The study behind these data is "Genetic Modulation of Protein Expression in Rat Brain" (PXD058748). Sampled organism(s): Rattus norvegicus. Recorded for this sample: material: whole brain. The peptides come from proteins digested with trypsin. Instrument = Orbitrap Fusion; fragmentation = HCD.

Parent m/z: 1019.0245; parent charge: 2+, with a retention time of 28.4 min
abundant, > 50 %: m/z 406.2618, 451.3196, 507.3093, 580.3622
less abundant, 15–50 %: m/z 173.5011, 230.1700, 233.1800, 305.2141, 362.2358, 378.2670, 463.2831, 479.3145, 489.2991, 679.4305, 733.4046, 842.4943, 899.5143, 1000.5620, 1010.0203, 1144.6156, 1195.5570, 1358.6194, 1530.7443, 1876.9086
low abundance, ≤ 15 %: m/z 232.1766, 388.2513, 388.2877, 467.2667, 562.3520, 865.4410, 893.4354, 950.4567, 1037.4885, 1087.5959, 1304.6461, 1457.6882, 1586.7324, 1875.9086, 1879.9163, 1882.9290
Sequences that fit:
  [TMTpro]-TTPEC[Carbamidomethyl]GSTGYVEK[TMTpro] (very high)
Mods: a TMTpro tag on the N-terminus, carbamidomethylation on C5 and a TMTpro tag on K13
Explained intensity: 76%
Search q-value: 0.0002
Protein match: Protein JTB (Jtb, O88823)
Annotated peaks: cleaved tag = 305.2141, a1 = 378.2670, b1 = 406.2618, y1 = 451.3196, a2 = 479.3145, b2-H2O = 489.2991, b2 = 507.3093, y2-H2O = 562.3520, y2 = 580.3622, y3 = 679.4305, b4 = 733.4046, y4 = 842.4943, a5 = 865.4410, b5 = 893.4354, y5 = 899.5143, b6 = 950.4567, y6 = 1000.5620, p-H2O 2+ = 1010.0203, b7 = 1037.4885, y7 = 1087.5959, y8 = 1144.6156, b9 = 1195.5570, y9 = 1304.6461, b10 = 1358.6194, b11 = 1457.6882, y11 = 1530.7443, b12 = 1586.7324